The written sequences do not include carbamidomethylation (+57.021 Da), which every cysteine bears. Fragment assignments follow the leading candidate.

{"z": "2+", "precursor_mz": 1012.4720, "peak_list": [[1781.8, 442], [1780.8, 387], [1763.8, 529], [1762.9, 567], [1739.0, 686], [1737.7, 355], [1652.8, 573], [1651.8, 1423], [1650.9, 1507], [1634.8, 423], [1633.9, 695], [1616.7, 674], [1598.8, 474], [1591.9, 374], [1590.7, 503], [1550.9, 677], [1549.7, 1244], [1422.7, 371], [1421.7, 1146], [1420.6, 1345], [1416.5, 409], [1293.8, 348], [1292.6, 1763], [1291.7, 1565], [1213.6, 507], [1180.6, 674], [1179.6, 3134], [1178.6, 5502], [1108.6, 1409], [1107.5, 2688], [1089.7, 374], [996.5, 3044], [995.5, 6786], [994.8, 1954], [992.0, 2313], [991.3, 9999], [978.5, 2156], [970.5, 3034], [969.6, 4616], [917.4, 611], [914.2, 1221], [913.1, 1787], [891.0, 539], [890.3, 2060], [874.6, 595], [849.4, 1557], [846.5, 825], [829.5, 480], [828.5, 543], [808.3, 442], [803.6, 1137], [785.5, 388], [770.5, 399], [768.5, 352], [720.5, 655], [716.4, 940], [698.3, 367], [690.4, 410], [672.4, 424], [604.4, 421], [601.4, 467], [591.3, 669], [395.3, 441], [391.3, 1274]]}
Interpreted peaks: y3 (391.3) | y5 (591.3) | b5 (604.4) | b6-17 (716.4) | y6 (720.5) | b7-18 (828.5) | b7 (846.5) | y7 (849.4) | y15^2 (890.3) | b8 (917.4) | y8 (978.5) | y9 (1107.5) | y9 M+1 (1108.6) | y10 (1178.6) | y10 M+1 (1179.6) | y11 (1291.7) | b12-17 (1416.5) | y12 (1420.6) | y12 M+1 (1421.7) | y13 (1549.7) | y13 M+1 (1550.9) | b14-17 (1616.7) | y14 (1650.9) | y14 M+1 (1651.8) | b15-18 (1762.9) | b15 (1780.8) | b15 M+1 (1781.8)
Rank 1: (+43.01)-SDKTEEIAEEEETVFPK, 60%; SDK(+43.01)TEEIAEEEETVFPK, 25%
Protein match: Nucleolar RNA helicase 2 (DDX21, Q9NR30); Organism: Homo sapiens; Precursor neutral mass: 2022.929 Da

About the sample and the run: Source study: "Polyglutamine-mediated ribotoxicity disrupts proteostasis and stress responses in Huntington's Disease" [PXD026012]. Species in the dataset: Homo sapiens and Mus musculus. Polysome or detergent-resistant aggregate proteins precipitated with methanol-chloroform, reduced, alkylated and trypsin digested in urea. Peptides were separated by nanoLC on a C18 EASY-Spray column and analysed by data-dependent MS/MS on a Q Exactive Plus or Orbitrap Elite. Digestion enzyme: trypsin. Low-resolution MS/MS; allow 0.5 m/z on fragment masses.